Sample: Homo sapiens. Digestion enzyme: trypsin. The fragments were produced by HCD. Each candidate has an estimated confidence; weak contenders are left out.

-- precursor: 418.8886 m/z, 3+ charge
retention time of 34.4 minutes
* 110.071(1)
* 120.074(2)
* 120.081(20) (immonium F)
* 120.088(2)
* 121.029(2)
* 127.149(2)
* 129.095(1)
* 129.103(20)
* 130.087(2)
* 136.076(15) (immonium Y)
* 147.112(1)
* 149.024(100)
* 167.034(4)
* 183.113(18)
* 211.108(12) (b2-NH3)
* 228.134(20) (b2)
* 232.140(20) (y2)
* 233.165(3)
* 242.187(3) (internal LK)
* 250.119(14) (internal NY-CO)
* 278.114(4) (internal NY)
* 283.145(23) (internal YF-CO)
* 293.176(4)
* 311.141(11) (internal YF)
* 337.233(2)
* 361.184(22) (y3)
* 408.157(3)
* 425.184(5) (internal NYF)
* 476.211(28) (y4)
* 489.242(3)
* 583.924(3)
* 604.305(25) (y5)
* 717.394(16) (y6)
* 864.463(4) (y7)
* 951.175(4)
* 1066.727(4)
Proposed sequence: LNYFLKDEGR [0.99]
Modified residues: none
Molecular formula: C57H87N15O17
Monoisotopic mass: 1253.6404 Da
Cleavages seen: 7 of 9
From protein: Paraneoplastic antigen-like protein 5 (PNMA5, Q96PV4)
Protein positions: 106-115